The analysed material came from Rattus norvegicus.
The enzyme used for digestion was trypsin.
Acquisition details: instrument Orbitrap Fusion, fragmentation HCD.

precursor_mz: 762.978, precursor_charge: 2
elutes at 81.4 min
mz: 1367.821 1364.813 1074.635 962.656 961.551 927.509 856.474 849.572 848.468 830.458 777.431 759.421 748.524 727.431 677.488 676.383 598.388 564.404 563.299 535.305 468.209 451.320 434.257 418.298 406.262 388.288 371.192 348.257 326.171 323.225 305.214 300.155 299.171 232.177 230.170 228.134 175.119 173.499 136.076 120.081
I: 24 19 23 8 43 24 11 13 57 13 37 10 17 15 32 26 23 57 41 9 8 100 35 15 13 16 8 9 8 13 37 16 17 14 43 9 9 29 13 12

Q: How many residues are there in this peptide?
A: Its length is 8 residues.

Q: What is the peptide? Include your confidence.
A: (tmtpro)-EELTAILK(tmtpro)
Assignment confidence: 99%

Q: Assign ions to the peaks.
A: intact tag = 305.21 | a1 = 406.26 | b1 = 434.26 | y1 = 451.32 | a2 = 535.31 | b2 = 563.30 | y2 = 564.40 | b3 = 676.38 | y3 = 677.49 | y4 = 748.52 | b4-H2O = 759.42 | b4 = 777.43 | b5-H2O = 830.46 | b5 = 848.47 | y5 = 849.57 | b6 = 961.55 | y6 = 962.66 | b7 = 1074.64

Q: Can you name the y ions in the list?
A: y1, y2, y3, y4, y5 and y6.

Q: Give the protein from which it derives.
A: Chromodomain helicase DNA binding protein 2 (Chd2, A0A0G2KA92), residues 979 to 986.